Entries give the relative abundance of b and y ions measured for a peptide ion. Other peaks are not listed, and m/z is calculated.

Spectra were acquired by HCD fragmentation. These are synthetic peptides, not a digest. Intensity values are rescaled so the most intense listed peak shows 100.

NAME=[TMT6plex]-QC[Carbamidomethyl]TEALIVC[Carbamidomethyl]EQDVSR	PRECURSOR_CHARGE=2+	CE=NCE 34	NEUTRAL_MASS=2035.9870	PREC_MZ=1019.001
ProductMz  Intensity  label
175.119  38  y1
262.151  15  y2
358.229  62  b1
361.219  100  y3
476.246  8  y4
518.259  31  b2
604.305  31  y5
619.307  15  b3
748.350  46  b4
819.387  54  b5
893.378  31  y7
932.471  69  b6
992.447  38  y8
1045.555  54  b7
1105.531  23  y9
1144.623  31  b8
1218.615  8  y10
1289.652  23  y11
1679.773  8  y14
$$$$

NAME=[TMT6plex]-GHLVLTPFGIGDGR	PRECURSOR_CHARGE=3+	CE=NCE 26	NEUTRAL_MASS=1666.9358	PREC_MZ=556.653
ProductMz  Intensity  label
212.629  1  b2 2+
232.140  14  y2
269.171  29  b3 2+
318.705  67  b4 2+
361.185  1  y7 2+
375.247  54  b5 2+
404.189  10  y4
409.711  81  y8 2+
424.251  18  b2
425.771  35  b6 2+
460.235  19  y9 2+
474.297  4  b7 2+
517.273  5  y5
537.335  26  b3
547.832  2  b8 2+
574.294  26  y6
576.342  4  b9 2+
636.403  29  b4
721.363  16  y7
749.487  17  b5
818.416  100  y8
850.535  26  b6
919.463  19  y9
1032.547  14  y10
$$$$

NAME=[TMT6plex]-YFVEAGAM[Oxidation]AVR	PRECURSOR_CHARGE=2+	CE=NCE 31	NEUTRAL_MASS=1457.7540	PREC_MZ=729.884
ProductMz  Intensity  label
175.119  100  y1
393.234  100  b1
540.302  57  b2
639.370  29  b3
691.356  29  y7
768.413  71  b4
839.450  29  b5
896.472  14  b6
919.467  14  y9
967.509  57  b7
1066.535  29  y10
1114.544  14  b8
$$$$

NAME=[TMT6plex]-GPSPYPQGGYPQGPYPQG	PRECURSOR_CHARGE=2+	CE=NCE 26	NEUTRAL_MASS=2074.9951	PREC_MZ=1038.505
ProductMz  Intensity  label
204.098  3  y2
301.151  100  y3
464.214  3  y4
471.276  5  b3
561.267  8  y5
618.288  22  y6
731.393  22  b5
746.347  1  y7
843.400  56  y8
956.504  7  b7
1006.463  4  y9
1013.525  3  b8
1070.547  7  b9
1120.506  1  y11
1233.610  71  b10
1330.663  1  b11
1345.617  4  y13
1458.721  20  b12
1515.743  9  b13
1775.859  12  b15
$$$$

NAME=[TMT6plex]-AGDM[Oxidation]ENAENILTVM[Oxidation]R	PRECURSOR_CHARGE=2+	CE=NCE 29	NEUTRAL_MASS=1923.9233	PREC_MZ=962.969
ProductMz  Intensity  label
175.119  18  y1
301.207  18  b1
473.256  100  b3
635.354  9  y5
862.482  18  y7
1063.456  18  b8
1176.604  18  y10
1290.583  9  b10
1403.667  9  b11
1452.682  18  y12
$$$$

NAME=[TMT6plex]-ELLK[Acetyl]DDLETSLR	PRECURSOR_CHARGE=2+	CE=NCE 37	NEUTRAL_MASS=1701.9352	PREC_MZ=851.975
ProductMz  Intensity  label
175.119  79  y1
288.203  8  y2
359.213  99  b1
375.235  10  y3
472.297  77  b2
476.283  46  y4
585.381  60  b3
718.409  100  y6
755.486  34  b4
833.436  59  y7
870.513  36  b5
948.463  19  y8
985.540  89  b6
1098.624  20  b7
1118.569  24  y9
1227.667  13  b8
1231.653  22  y10
1344.737  25  y11
$$$$

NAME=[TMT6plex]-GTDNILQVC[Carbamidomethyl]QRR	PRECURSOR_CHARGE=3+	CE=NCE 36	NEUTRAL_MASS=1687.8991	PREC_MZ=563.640
ProductMz  Intensity  label
175.119  37  y1
230.143  3  y3 2+
287.192  3  b1
310.158  3  y4 2+
331.220  3  y2
359.693  4  y5 2+
388.239  3  b2
423.722  4  y6 2+
480.264  6  y7 2+
503.266  42  b3
536.806  6  y8 2+
593.827  42  y9 2+
617.309  100  b4
619.309  9  y4
651.341  3  y10 2+
701.865  3  y11 2+
718.378  6  y5
730.393  70  b5
757.901  18  b11 2+
843.477  21  b6
846.436  7  y6
959.520  3  y7
971.536  9  b7
1070.604  1  b8
1358.694  1  b10
$$$$

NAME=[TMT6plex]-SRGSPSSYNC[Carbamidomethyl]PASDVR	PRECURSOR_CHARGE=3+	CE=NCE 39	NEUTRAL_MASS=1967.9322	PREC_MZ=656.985
ProductMz  Intensity  label
175.119  13  y1
237.155  1  b2 2+
274.187  100  y2
309.182  2  b4 2+
322.672  4  y6 2+
389.214  1  y3
401.224  2  b6 2+
402.687  1  y7 2+
444.740  7  b7 2+
476.246  3  y4
526.272  7  b8 2+
547.283  4  y5
583.294  16  b9 2+
617.357  1  b4
644.336  23  y6
663.309  13  b10 2+
747.354  3  b12 2+
790.870  1  b13 2+
804.367  5  y7
848.383  23  b14 2+
888.474  2  b7
918.410  4  y8
1051.537  1  b8
1165.580  2  b9
$$$$

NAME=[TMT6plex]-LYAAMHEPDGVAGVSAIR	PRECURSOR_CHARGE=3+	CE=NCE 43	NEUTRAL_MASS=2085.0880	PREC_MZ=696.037
ProductMz  Intensity  label
175.119  23  y1
288.203  2  y2
343.254  17  b1
359.240  2  y3
446.272  5  y4
458.749  3  b6 2+
506.318  21  b2
523.271  5  b7 2+
545.341  2  y5
577.355  48  b3
602.362  9  y6
648.392  100  b4
673.399  17  y7
772.468  2  y8
779.432  47  b5
829.489  31  y9
916.491  2  b6
944.516  7  y10
1041.569  23  y11
1045.534  1  b7
1170.611  3  y12
$$$$

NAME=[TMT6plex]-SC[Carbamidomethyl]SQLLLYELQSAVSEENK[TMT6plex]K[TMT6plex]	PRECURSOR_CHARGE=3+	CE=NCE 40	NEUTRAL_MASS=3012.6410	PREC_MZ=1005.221
ProductMz  Intensity  label
317.202  9  b1
367.270  2  y2 2+
376.276  38  y1
424.292  6  y3 2+
477.233  9  b2
488.813  3  y4 2+
564.265  14  b3
596.851  7  y6 2+
692.323  74  b4
733.534  10  y2
789.449  3  y10 2+
805.408  100  b5
847.577  12  y3
918.492  97  b6
976.619  11  y4
992.044  2  y13 2+
1031.576  53  b7
1048.586  3  y14 2+
1105.662  9  y5
1192.694  29  y6
1194.639  16  b8
1291.762  14  y7
1323.682  22  b9
1362.799  10  y8
1436.766  5  b10
1449.831  14  y9
1577.890  3  y10
$$$$